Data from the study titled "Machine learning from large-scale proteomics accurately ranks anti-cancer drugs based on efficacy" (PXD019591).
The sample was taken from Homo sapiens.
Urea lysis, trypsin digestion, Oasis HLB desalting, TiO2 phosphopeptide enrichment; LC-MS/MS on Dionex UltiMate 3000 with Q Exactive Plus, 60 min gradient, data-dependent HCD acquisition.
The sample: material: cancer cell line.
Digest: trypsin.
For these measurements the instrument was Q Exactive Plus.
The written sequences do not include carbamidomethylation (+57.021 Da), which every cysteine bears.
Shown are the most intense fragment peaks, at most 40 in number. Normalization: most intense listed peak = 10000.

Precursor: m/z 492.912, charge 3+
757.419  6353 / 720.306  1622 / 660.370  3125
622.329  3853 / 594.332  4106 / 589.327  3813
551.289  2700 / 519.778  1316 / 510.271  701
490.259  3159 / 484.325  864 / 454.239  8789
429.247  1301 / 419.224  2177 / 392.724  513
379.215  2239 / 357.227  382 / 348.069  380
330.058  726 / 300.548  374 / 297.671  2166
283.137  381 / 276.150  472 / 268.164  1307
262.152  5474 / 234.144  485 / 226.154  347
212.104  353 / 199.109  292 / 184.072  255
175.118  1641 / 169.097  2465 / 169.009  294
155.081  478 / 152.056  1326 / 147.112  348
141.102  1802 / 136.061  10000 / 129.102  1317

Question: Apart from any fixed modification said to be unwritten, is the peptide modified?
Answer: Yes, as follows: phosphorylation on S4.

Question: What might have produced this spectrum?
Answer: REVS(+79.97)PAPAVAGQSK [confident, 99%]

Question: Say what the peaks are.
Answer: y(1)-H2O (129.102), PA-CO internal (141.102), y(1) (147.112), PA internal (169.097), y(2) (234.144), PAV internal (268.164), b(5)-H3PO4²⁺ (276.150), a(3) (357.227), y(8)²⁺ (379.215), y(4) (419.224), b(4)-H3PO4 (454.239), y(5) (490.259), b(5)-H3PO4 (551.289), y(6) (589.327), b(6)-H3PO4 (622.329), y(7) (660.370), b(6) (720.306), y(8) (757.419)